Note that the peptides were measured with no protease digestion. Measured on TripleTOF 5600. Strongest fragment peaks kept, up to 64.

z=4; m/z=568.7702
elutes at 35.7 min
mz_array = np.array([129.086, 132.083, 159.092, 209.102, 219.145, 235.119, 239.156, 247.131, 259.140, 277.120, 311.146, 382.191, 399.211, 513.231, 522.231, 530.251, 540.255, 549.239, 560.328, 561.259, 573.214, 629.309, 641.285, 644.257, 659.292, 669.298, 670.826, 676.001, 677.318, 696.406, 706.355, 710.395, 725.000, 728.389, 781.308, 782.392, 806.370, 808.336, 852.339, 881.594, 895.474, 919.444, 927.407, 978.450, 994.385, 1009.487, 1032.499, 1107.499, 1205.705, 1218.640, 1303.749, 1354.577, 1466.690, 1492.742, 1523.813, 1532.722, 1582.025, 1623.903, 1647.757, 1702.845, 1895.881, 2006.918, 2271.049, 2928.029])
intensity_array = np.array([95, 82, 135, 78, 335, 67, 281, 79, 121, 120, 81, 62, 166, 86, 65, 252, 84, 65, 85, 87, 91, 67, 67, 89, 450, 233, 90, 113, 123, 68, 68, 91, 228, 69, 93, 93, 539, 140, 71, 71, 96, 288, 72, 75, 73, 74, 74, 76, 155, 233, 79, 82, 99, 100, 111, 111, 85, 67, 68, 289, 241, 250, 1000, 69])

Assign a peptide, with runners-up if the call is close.
VFESWMHHWLLFEMSRH [confident, 99%]

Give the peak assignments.
imm(W) 159.09, a2 219.15, y3-NH3 382.19, y3 399.21, y4-NH3 513.23, y4 530.25, internal-WLLF 560.33, y5-H2O 641.29, y5 659.29, y15+++ 676.00, b10++ 677.32, b16+++ 706.36, y16+++ 725.00, y6 806.37, y7 919.44, y8 1032.50, y9 1218.64, b11 1466.69, y11 1492.74

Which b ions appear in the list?
b10, b11 and b16.